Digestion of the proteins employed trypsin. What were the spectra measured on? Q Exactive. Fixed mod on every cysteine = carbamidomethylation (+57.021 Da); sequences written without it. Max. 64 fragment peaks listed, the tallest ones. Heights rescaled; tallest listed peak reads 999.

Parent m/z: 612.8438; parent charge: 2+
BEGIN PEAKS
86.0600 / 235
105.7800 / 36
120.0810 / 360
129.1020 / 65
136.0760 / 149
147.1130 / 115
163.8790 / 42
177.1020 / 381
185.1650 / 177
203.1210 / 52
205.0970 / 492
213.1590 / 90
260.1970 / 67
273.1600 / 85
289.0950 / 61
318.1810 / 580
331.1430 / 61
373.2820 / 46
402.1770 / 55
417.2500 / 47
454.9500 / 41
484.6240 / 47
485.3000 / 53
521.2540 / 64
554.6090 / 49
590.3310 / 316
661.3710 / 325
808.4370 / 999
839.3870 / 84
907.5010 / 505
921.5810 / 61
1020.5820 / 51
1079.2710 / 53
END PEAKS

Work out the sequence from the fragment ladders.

The precursor sits at m/z 612.8438 with charge 2+, so the neutral mass is 1223.673 Da.

y series, read from the C-terminus, beginning at water plus a proton (19.018):
y1 147.1130: +128.0952 = K
y2 260.1970: +113.0840 = L/I
y3 373.2820: +113.0850 = L/I
y5 590.3310: +217.0490 = possibly C(+57.02) + G (order not shown)
y6 661.3710: +71.0400 = A
y7 808.4370: +147.0660 = F
y8 907.5010: +99.0640 = V
y9 1020.5820: +113.0810 = L/I
From the last y ion up to MH+: 204.10 = possibly F + G (order not shown)

Here is the b series, read from the N-terminus and starting from a proton (1.007):
b2 205.0970: +204.0897 = possibly F + G (order not shown)
b3 318.1810: +113.0840 = L/I
b4 417.2500: +99.0690 = V

Together the steps give [204.0897]LVFA[217.0490]LLK, with each open stretch written as its mass. Any L could be I.

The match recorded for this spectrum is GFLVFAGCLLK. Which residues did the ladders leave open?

204.0897 = GF (calculated 204.090)
217.0490 = GC(+57.02) (calculated 217.052)
Peptide mass: 1223.674 Da (calculated).

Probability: 0.99
Fragment matches:
ion	m/z
y1 +K	147.1130
y2 +L	260.1970
y3 +L	373.2820
y5 +GC	590.3310
y6 +A	661.3710
y7 +F	808.4370
y8 +V	907.5010
y9 +L	1020.5820
b2 +GF	205.0970
b3 +L	318.1810
b4 +V	417.2500
y1-H2O	129.1020
a2	177.1020
LV-CO internal	185.1650
LV internal	213.1590
AGC internal	289.0950
GCL internal	331.1430
AGCL internal	402.1770
Imm-F	120.0810